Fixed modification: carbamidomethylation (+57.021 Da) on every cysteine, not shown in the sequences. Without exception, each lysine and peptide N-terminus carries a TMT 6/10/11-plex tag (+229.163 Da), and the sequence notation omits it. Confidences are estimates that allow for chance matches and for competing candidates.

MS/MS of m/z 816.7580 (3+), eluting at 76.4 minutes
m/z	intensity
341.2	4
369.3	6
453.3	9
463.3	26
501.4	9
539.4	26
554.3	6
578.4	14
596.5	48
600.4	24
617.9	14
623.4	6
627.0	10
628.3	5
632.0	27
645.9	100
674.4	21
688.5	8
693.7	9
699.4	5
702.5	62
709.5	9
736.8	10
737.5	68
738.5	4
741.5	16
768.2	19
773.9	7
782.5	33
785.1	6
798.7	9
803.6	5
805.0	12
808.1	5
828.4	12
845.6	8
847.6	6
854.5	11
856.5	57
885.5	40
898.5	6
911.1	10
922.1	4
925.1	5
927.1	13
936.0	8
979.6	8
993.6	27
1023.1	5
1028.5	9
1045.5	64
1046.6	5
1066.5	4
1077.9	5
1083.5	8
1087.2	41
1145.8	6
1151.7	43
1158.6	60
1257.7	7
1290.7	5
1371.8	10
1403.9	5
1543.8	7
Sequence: SLAVHPAGDNVICGSYDSK [99%]
Modified residues: only the fixed ones
Chemical formula: C100[13C]8H172N26[15N]2O34S
Mass error: +0.0 ppm
Cleavages seen: 15 of 18
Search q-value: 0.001
Stretches of unproven order: L2-A3, G8-D9, S18-K19
Peak labels: 463.3: y2 | 578.4: y3 | 741.5: y4 | 828.4: y5 | 885.5: y6 | 1045.5: y7 | 1158.6: y8 | 1257.7: y9 | 1371.8: y10 | 1543.8: y12 | 808.1: y13²⁺ | 856.5: y14²⁺ | 925.1: y15²⁺ | 1066.5: y18²⁺ | 501.4: b3 | 600.4: b4 | 737.5: b5 | 369.3: b5²⁺ | 453.3: b7²⁺ | 539.4: b9²⁺ | 596.5: b10²⁺ | 1290.7: b11 | 645.9: b11²⁺ | 1403.9: b12 | 702.5: b12²⁺ | 782.5: b13²⁺ | 854.5: b15²⁺ | 936.0: b16²⁺ | 993.6: b17²⁺ | 847.6: y14-H2O²⁺ | 693.7: b12-H2O²⁺ | 845.6: b15-H2O²⁺ | 927.1: b16-H2O²⁺ | 709.5: a5 | 738.5: b5 isotope | 1046.6: y7 isotope

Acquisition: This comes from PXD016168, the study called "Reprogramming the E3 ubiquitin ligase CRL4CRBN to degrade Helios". The sample originates from Homo sapiens. The sample: run type: fraction series; strain: Jurkat; material: cells; health: T-cell acute lymphoblastic leukemia cell line; time: 4 hours; tmt channels: vehicle (DMSO) x3, ALV1 1 µM, ALV2 1 µM; fraction: 10. Digestion of the proteins employed trypsin. Measured on Orbitrap Fusion Lumos (CID). Fragments were measured at unit resolution, so match them within 0.5 m/z.